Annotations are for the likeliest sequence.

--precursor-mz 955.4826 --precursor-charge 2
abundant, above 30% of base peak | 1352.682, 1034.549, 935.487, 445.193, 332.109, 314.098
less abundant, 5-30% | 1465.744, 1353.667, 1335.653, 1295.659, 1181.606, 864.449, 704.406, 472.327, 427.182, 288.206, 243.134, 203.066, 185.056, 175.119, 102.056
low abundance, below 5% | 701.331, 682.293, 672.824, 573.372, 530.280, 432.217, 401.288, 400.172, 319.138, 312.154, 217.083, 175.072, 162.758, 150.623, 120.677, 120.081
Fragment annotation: 175.119 is y1, 288.206 is y2, 401.288 is y3, 472.327 is y4, 573.372 is y5, 704.406 is y6, 864.449 is y7, 935.487 is y8, 1034.549 is y9, 1181.606 is y10, 1295.659 is y11, 1352.682 is y12, 1465.744 is y13, 203.066 is b2, 332.109 is b3, 445.193 is b4, 1335.653 is y12-NH3, 185.056 is b2-H2O, 314.098 is b3-H2O, 427.182 is b4-H2O, 175.072 is a2, 217.083 is internal-SE, 243.134 is internal-EL, 319.138 is internal-GNF, 102.056 is imm. E, 120.081 is imm. F
Match: DSELIGNFVAC[+57.0215]MTAILR, probability 99%
Elemental formula: C82H136N22O26S2
Theoretical neutral mass: 1908.9438 Da
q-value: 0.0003
Protein: Dedicator of cytokinesis protein 1 (DOCK1, Q14185)
Residues: 924-940

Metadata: The sample originates from Homo sapiens. Recorded for this sample: run type: fraction series; material: kidney cortex biopsy, pooled; fraction: gel slice 05. The digestion used trypsin. The peptides were measured on Q Exactive HF.